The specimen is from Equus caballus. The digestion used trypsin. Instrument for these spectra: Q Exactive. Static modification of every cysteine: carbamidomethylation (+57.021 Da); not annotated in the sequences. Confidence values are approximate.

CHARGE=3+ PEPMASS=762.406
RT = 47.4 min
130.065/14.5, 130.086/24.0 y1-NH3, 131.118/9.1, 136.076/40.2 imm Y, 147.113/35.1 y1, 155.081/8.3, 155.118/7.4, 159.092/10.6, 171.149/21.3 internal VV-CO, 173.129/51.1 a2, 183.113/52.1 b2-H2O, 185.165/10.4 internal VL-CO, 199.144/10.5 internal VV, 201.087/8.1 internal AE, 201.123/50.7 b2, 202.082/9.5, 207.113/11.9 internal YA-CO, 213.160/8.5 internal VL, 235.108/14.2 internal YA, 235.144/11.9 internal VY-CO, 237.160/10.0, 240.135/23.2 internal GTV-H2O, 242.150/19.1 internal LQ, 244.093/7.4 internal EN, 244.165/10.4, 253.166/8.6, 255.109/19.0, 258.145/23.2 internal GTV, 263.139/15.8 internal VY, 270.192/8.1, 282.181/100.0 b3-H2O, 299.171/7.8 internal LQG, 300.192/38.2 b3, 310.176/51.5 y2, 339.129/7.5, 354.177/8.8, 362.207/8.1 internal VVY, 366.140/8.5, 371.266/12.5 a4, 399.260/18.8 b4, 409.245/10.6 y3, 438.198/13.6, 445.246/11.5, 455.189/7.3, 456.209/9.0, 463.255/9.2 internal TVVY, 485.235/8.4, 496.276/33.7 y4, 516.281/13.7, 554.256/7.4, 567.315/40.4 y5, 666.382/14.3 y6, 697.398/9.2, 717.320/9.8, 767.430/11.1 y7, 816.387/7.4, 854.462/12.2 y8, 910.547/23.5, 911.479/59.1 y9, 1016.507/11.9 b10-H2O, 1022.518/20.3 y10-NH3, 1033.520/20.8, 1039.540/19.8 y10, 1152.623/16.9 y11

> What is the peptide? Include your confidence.
* VTVVYAENGTVLQGSTVASVYK (very high)

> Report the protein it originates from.
Paraoxonase (PON1, F7DTV1), residues 350 to 371.

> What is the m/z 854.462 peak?
m/z 854.462 is labelled y8, which refers to the last 8 residues (STVASVYK), charge 1+.

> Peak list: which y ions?
y1, y2, y3, y4, y5, y6, y7, y8, y9, y10 and y11.

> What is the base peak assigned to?
Peak m/z 282.181 -> b3-H2O: the first 3 residues (VTV), charge 1+ after loss of water.